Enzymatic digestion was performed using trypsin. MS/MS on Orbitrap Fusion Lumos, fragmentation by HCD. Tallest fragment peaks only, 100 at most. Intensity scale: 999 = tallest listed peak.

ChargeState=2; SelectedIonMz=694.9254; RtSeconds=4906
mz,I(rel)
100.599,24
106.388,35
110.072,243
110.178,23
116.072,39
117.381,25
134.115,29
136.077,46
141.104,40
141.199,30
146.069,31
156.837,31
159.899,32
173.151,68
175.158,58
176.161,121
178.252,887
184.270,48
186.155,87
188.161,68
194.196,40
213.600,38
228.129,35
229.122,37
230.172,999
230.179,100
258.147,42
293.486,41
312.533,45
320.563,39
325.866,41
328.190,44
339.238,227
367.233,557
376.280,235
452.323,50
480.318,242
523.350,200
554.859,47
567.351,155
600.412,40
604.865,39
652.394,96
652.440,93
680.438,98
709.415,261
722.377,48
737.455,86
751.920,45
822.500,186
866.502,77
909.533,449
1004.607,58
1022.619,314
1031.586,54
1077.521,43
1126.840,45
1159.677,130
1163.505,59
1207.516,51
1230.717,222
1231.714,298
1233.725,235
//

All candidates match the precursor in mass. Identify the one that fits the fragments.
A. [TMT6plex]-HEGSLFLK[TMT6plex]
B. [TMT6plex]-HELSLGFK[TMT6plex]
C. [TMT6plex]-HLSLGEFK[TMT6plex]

C, peptide [TMT6plex]-HLSLGEFK[TMT6plex]. Totals of matched b and y ions: 3 for A, 5 for B and 13 for C.

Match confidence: 0.99
Interpreted peaks: y1 at 376.280 | y2 at 523.350 | y3 at 652.394 | y4 at 709.415 | y5 at 822.500 | y6 at 909.533 | y7 at 1022.619 | b1 at 367.233 | b2 at 480.318 | b3 at 567.351 | b4 at 680.438 | b5 at 737.455 | b6 at 866.502 | y7-H2O at 1004.607 | a1 at 339.238 | a2 at 452.323 | a4 at 652.440 | int SLG at 258.147 | immonium H at 110.072 | intact tag at 230.172